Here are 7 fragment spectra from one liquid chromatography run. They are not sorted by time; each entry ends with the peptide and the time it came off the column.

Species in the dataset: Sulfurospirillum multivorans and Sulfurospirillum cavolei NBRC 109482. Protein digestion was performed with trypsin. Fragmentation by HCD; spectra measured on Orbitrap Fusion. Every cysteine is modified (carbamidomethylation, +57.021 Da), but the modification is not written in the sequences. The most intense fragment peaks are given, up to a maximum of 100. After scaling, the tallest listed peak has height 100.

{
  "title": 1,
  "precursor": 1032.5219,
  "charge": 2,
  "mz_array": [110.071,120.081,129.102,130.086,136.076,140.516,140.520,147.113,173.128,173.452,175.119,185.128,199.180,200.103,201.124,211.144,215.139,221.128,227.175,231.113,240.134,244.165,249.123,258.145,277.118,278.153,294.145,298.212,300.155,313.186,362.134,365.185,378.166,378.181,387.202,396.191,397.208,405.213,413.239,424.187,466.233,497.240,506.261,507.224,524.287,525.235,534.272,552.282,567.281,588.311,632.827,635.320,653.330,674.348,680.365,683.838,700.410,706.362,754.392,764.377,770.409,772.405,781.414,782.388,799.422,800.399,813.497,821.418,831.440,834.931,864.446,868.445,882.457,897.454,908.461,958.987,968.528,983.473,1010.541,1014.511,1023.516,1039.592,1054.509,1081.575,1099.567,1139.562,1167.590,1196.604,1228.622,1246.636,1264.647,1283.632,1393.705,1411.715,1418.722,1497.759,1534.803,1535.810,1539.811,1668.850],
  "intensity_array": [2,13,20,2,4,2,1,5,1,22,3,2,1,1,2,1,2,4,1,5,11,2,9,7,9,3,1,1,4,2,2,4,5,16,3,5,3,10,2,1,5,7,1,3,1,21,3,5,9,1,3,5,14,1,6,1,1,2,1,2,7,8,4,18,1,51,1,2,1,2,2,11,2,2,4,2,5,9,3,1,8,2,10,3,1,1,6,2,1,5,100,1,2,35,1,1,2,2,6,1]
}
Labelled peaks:
147.113 y1
278.153 y2
365.185 y3
466.233 y4
567.281 y5
680.365 y6
781.414 y7
868.445 y8
983.473 y9
1054.509 y10
1167.590 y11
1264.647 y12
632.827 y12²⁺
1411.715 y13
706.362 y13²⁺
1539.811 y14
770.409 y14²⁺
1668.850 y15
834.931 y15²⁺
908.461 y16²⁺
958.987 y17²⁺
249.123 b2
396.191 b3
525.235 b4
653.330 b5
800.399 b6
897.454 b7
1010.541 b8
1081.575 b9
1196.604 b10
1283.632 b11
1497.759 b13
129.102 y1-H2O
130.086 y1-NH3
1246.636 y12-H2O
1393.705 y13-H2O
231.113 b2-H2O
378.181 b3-H2O
507.224 b4-H2O
635.320 b5-H2O
782.388 b6-H2O
683.838 b12-H2O²⁺
221.128 a2
497.240 a4
772.405 a6
1023.516 prec-H2O²⁺
185.128 LA internal
211.144 PL internal
215.139 TL internal
240.134 EK-H2O internal
258.145 EK internal
277.118 FE internal
300.155 LAD internal
378.166 TFE internal
387.202 FEK-H2O internal
397.208 PLAD internal
405.213 FEK internal
506.261 TFEK internal
552.282 FEKF internal
120.081 F immonium
Assignment: FTFEKFPLADSTLTTSMK
Est. probability: 0.99
tR = 66.6 min

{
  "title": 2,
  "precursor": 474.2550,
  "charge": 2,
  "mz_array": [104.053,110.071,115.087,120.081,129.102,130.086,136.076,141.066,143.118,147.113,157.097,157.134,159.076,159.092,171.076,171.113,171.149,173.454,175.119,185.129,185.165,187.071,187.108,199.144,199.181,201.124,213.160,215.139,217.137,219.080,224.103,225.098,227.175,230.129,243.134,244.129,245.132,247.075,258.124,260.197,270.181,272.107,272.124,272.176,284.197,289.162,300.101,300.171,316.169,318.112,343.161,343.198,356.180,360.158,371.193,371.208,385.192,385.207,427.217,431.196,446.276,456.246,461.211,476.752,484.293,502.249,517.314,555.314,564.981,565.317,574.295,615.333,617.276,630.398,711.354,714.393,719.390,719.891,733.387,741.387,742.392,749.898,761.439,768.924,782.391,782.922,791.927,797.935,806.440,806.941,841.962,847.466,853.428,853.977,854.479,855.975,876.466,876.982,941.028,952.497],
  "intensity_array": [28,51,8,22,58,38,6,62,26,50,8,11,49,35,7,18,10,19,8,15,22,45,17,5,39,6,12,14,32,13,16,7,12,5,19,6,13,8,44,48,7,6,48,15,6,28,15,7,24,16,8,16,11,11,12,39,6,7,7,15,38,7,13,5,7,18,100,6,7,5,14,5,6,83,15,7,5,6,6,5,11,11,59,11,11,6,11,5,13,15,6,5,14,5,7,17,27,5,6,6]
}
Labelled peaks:
147.113 y1
260.197 y2
446.276 y3
517.314 y4
630.398 y5
761.439 y6
876.466 y7
187.071 b2
318.112 b3
431.196 b4
129.102 y1-H2O
130.086 y1-NH3
300.101 b3-H2O
159.076 a2
316.169 MLA internal
360.158 DML internal
371.208 LAW internal
484.293 LAWI internal
502.249 MLAW internal
104.053 M immonium
159.092 W immonium
Assignment: ADMLAWIK
Est. probability: 0.99
tR = 62.1 min

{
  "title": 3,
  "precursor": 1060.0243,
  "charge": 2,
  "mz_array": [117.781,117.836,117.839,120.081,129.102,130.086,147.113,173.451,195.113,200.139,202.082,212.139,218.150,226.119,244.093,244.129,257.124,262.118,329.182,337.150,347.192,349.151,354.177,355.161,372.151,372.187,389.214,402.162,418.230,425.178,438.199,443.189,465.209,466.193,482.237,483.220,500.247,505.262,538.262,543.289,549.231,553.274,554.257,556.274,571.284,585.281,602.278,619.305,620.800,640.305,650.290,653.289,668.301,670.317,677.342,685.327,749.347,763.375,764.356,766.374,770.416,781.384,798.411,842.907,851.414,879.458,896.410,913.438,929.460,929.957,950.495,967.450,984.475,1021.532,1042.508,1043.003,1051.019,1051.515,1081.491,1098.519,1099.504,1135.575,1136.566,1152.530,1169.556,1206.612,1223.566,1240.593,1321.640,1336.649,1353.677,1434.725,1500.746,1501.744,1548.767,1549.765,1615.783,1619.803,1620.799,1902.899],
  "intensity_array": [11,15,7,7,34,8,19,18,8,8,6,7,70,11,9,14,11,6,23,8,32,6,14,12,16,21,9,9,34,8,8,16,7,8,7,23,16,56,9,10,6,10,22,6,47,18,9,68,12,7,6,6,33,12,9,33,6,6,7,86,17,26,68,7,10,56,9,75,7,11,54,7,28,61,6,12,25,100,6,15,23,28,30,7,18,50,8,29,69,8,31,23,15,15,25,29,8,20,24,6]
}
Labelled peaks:
147.113 y1
218.150 y2
347.192 y3
418.230 y4
505.262 y5
619.305 y6
766.374 y7
879.458 y8
950.495 y9
1021.532 y10
1135.575 y11
1206.612 y12
1321.640 y13
1434.725 y14
1548.767 y15
1619.803 y16
244.129 b2
372.187 b3
500.247 b4
571.284 b5
685.327 b6
798.411 b7
913.438 b8
984.475 b9
1098.519 b10
1169.556 b11
585.281 b11²⁺
1240.593 b12
620.800 b12²⁺
1353.677 b13
677.342 b13²⁺
1500.746 b14
851.414 b16²⁺
129.102 y1-H2O
130.086 y1-NH3
200.139 y2-H2O
329.182 y3-H2O
602.278 y6-NH3
749.347 y7-NH3
929.460 y18-H2O²⁺
929.957 y18-NH3²⁺
226.119 b2-H2O
354.177 b3-H2O
355.161 b3-NH3
482.237 b4-H2O
483.220 b4-NH3
553.274 b5-H2O
554.257 b5-NH3
668.301 b6-NH3
781.384 b7-NH3
896.410 b8-NH3
967.450 b9-NH3
1081.491 b10-NH3
1152.530 b11-NH3
1223.566 b12-NH3
1336.649 b13-NH3
842.907 b16-NH3²⁺
543.289 a5
770.416 a7
1051.019 prec-H2O²⁺
1051.515 prec-NH3²⁺
202.082 NS internal
244.093 DQ internal
257.124 QQ internal
262.118 FN internal
349.151 FNS internal
372.151 DQQ internal
402.162 NSAE internal
443.189 DQQA internal
120.081 F immonium
1501.744 b14 iso1
1549.765 y15 iso1
1620.799 y16 iso1
Assignment: KDQQANIDANAALFNSAEAK
Est. probability: 0.99
tR = 43.6 min

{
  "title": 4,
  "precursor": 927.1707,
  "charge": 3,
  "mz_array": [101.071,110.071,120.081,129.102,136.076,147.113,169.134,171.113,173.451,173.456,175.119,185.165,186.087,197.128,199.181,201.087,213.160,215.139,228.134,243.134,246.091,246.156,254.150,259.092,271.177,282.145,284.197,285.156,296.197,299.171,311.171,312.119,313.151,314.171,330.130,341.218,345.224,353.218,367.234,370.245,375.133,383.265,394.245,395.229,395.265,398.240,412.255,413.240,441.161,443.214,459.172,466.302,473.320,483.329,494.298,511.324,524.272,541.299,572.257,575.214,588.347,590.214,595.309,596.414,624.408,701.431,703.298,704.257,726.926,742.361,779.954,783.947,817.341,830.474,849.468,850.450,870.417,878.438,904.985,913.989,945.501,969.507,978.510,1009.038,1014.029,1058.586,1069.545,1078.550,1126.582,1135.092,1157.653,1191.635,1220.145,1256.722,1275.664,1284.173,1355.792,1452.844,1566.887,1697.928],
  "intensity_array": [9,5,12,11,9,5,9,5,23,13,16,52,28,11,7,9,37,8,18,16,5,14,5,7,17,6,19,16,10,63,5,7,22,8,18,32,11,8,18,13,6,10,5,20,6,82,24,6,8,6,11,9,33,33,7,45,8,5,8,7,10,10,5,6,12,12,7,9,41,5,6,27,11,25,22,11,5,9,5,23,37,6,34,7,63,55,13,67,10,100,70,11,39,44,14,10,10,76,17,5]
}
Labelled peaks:
175.119 y1
246.156 y2
345.224 y3
473.320 y4
588.347 y5
701.431 y6
830.474 y7
945.501 y8
1058.586 y9
1157.653 y10
1256.722 y11
1355.792 y12
1452.844 y13
726.926 y13²⁺
1566.887 y14
783.947 y14²⁺
1697.928 y15
849.468 y15²⁺
913.989 y16²⁺
978.510 y17²⁺
1014.029 y18²⁺
1078.550 y19²⁺
1135.092 y20²⁺
1191.635 y21²⁺
1220.145 y22²⁺
1284.173 y23²⁺
213.160 b2
341.218 b3
398.240 b4
511.324 b5
624.408 b6
904.985 y16-H2O²⁺
969.507 y17-H2O²⁺
1069.545 y19-H2O²⁺
1126.582 y20-NH3²⁺
1275.664 y23-NH3²⁺
494.298 b5-NH3
185.165 a2
370.245 a4
483.329 a5
596.414 a6
169.134 PV-CO internal
171.113 GI internal
186.087 QG internal
197.128 PV internal
201.087 EA internal
215.139 IE-CO internal
228.134 VQ internal
243.134 IE internal
246.091 MN internal
259.092 EE internal
284.197 GII internal
285.156 VQG internal
296.197 PVV internal
299.171 QGI internal
311.171 NPV internal
312.119 EAE-H2O internal
314.171 IEA internal
330.130 EAE internal
375.133 EMN internal
395.265 PVVV internal
412.255 QGII internal
413.240 GIIE internal
443.214 IEAE internal
459.172 EAEE internal
101.071 Q immonium
Assignment: IVQGIIEAEEMNPVVVLDEIDKVAR
Est. probability: 0.99
tR = 90.4 min

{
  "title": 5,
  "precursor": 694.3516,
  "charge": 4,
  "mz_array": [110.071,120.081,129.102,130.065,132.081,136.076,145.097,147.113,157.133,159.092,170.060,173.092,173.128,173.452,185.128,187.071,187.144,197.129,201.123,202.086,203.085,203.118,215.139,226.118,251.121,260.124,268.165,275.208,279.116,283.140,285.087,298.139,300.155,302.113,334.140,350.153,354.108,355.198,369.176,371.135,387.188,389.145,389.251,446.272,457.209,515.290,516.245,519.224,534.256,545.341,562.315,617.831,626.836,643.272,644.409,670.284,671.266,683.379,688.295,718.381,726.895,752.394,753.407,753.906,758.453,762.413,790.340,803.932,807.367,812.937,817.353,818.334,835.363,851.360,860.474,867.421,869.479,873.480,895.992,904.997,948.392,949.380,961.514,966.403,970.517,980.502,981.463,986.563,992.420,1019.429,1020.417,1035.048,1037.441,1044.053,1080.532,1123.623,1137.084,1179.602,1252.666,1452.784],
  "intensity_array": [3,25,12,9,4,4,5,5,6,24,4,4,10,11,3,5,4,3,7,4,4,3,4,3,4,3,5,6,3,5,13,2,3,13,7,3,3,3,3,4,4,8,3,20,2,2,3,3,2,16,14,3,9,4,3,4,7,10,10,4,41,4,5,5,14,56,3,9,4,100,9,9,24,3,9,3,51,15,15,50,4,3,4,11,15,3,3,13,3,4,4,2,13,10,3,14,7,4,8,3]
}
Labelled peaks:
147.113 y1
275.208 y2
389.251 y3
446.272 y4
545.341 y5
644.409 y6
758.453 y7
873.480 y8
986.563 y9
1123.623 y10
562.315 y10²⁺
1252.666 y11
626.836 y11²⁺
683.379 y12²⁺
1452.784 y13
726.895 y13²⁺
762.413 y14²⁺
812.937 y15²⁺
869.479 y16²⁺
904.997 y17²⁺
970.517 y18²⁺
1044.053 y19²⁺
1137.084 y21²⁺
302.113 b2
389.145 b3
688.295 b6
835.363 b7
966.403 b8
1037.441 b9
129.102 y1-H2O
617.831 y11-H2O²⁺
718.381 y13-NH3²⁺
753.407 y14-H2O²⁺
753.906 y14-NH3²⁺
803.932 y15-H2O²⁺
860.474 y16-H2O²⁺
895.992 y17-H2O²⁺
961.514 y18-H2O²⁺
1035.048 y19-H2O²⁺
371.135 b3-H2O
670.284 b6-H2O
817.353 b7-H2O
948.392 b8-H2O
1019.429 b9-H2O
807.367 a7
145.097 TA-CO internal
157.133 AL-CO internal
173.092 TA internal
173.128 SL-CO internal
185.128 AL internal
187.071 GE internal
187.144 LT-CO internal
197.129 LT-H2O internal
201.123 SL internal
203.085 MA internal
215.139 LT internal
251.121 FM-CO internal
260.124 TAS internal
279.116 FM internal
300.155 LGE internal
334.140 GEF internal
350.153 FMA internal
387.188 SLGE internal
110.071 H immonium
120.081 F immonium
159.092 W immonium
Assignment: WDSLGEFMALTASLEHLDNVVGNKK
Est. probability: 0.99
tR = 89.1 min

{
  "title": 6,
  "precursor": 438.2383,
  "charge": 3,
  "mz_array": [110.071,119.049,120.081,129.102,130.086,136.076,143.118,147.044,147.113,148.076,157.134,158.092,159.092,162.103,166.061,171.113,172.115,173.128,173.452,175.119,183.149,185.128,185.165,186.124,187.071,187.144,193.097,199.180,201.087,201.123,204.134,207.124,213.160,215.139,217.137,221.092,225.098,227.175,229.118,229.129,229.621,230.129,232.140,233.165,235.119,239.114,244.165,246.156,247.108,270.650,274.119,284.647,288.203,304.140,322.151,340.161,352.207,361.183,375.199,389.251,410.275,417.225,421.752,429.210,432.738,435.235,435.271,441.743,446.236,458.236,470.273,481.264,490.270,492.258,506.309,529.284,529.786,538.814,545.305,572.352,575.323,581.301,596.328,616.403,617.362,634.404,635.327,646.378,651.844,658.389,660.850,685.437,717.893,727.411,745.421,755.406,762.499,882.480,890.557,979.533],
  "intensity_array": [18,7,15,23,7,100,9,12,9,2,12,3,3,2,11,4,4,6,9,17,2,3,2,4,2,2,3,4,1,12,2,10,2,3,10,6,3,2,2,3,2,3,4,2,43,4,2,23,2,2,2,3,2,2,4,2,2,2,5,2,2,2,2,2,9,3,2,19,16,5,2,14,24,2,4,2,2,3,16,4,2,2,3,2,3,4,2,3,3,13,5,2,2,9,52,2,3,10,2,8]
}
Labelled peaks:
175.119 y1
246.156 y2
375.199 y3
446.236 y4
545.305 y5
658.389 y6
745.421 y7
882.480 y8
441.743 y8²⁺
979.533 y9
490.270 y9²⁺
575.323 y11²⁺
221.092 b2
284.647 b5²⁺
158.092 y1-NH3
229.129 y2-NH3
429.210 y4-NH3
727.411 y7-H2O
432.738 y8-H2O²⁺
481.264 y9-H2O²⁺
193.097 a2
143.118 GI-CO internal
171.113 GI internal
173.128 SL-CO internal
185.165 LV-CO internal
201.087 AE internal
201.123 SL internal
207.124 PH-CO internal
213.160 LV internal
225.098 HS internal
235.119 PH internal
304.140 PHS-H2O internal
322.151 PHS internal
435.235 IPHS internal
110.071 H immonium
136.076 Y immonium
Assignment: YGIPHSLVAEAR
Est. probability: 0.99
tR = 44.9 min

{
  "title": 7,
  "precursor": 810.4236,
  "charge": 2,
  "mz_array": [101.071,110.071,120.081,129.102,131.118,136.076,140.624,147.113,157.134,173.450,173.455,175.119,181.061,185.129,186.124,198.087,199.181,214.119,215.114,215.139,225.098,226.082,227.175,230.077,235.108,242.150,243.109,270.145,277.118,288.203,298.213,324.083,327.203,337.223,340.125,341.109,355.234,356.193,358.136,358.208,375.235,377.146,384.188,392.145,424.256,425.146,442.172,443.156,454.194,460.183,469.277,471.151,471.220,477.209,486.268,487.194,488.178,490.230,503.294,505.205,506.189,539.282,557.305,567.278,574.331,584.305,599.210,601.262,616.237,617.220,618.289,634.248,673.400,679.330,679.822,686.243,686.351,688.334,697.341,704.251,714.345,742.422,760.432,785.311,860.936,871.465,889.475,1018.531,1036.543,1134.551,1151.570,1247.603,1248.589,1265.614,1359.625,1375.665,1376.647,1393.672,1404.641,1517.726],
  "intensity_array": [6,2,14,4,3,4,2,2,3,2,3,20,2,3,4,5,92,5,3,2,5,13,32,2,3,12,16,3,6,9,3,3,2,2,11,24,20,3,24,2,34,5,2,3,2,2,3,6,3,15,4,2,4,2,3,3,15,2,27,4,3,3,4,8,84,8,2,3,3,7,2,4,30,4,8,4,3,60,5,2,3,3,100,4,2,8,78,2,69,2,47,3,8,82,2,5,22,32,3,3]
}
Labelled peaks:
175.119 y1
288.203 y2
375.235 y3
503.294 y4
574.331 y5
673.400 y6
760.432 y7
889.475 y8
1036.543 y9
1151.570 y10
1265.614 y11
1393.672 y12
697.341 y12²⁺
227.175 b2
355.234 b3
469.277 b4
584.305 b5
358.208 y3-NH3
486.268 y4-NH3
557.305 y5-NH3
742.422 y7-H2O
871.465 y8-H2O
1018.531 y9-H2O
1134.551 y10-NH3
1247.603 y11-H2O
1248.589 y11-NH3
1375.665 y12-H2O
1376.647 y12-NH3
688.334 y12-H2O²⁺
337.223 b3-H2O
567.278 b5-NH3
714.345 b6-NH3
199.181 a2
215.114 QN-CO internal
230.077 ND internal
242.150 IQ internal
243.109 QN internal
277.118 FE internal
356.193 IQN internal
358.136 QND internal
377.146 NDF internal
392.145 DFE internal
471.220 IQND internal
505.205 QNDF internal
506.189 NDFE internal
101.071 Q immonium
120.081 F immonium
Assignment: LIQNDFESVAQSLR
Est. probability: 0.99
tR = 62.6 min